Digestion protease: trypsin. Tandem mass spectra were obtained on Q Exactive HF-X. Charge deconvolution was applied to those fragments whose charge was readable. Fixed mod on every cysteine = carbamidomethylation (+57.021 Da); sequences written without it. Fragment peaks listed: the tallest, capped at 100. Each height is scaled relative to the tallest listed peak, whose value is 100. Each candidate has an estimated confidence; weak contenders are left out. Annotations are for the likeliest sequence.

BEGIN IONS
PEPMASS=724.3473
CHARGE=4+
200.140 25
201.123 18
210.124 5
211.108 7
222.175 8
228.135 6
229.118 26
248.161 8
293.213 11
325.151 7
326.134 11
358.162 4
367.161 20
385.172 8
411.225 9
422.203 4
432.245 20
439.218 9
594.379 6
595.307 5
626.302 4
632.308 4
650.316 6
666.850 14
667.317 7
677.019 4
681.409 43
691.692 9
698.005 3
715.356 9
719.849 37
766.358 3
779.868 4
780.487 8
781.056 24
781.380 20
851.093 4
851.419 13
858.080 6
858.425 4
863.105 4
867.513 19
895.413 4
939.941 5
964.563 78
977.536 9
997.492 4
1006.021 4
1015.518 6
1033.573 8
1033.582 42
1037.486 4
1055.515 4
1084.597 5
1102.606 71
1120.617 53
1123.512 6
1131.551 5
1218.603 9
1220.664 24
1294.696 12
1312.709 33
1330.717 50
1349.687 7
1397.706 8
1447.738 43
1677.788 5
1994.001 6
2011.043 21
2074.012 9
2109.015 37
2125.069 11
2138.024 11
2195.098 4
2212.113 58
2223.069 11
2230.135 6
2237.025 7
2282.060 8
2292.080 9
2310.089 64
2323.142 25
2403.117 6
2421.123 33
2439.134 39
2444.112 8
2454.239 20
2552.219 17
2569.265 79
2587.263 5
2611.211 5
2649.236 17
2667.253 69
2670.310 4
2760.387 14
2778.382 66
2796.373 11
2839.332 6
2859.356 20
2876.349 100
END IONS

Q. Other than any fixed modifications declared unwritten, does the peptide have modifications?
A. Yes, this peptide carries phosphorylation on S12.

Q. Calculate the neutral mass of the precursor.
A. First m/z − 1.00728, then × 4: 2893.360 Da.

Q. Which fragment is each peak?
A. y23-H3PO4 = 2569.265, y23 = 2667.253, y20 = 2310.089, y20-H3PO4 = 2212.113, y21 = 2439.134, y18 = 2109.015, precursor-H2O⁴⁺ = 719.849, y21-H2O = 2421.123, int(DL) = 229.118, a2 = 200.140, y11 = 1220.664, y18-H3PO4 = 2011.043, y4 = 432.245, y22-H3PO4 = 2454.239, int(DL-CO) = 201.123, y23-H2O = 2649.236, y22 = 2552.219, y12-NH3²⁺ = 666.850, b3-NH3 = 326.134, y19-H3PO4 = 2125.069, y19 = 2223.069, y9 = 977.536, y20-H2O = 2292.080, b4-NH3 = 439.218, b20-H2O = 2282.060, y2 = 248.161, b3-H2O = 325.151, b2-NH3 = 211.108, b2 = 228.135, b2-H2O = 210.124, y5 = 595.307, int(DLE) = 358.162, b11-H2O²⁺ = 632.308, y18-H3PO4²⁺ = 1006.021

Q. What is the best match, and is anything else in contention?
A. QVDLESNPQNRS(ph)PESRPSVVYPSTK
Confidence in the match: fairly confident

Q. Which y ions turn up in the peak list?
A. y2, y4, y5, y9, y11, y18, y19, y20, y21, y22 and y23.

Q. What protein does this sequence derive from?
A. Probable helicase with zinc finger domain (HELZ, P42694), residues 1306 to 1330.

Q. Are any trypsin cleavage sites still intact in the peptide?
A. 1 left uncut: after R11.

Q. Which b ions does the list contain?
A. b2.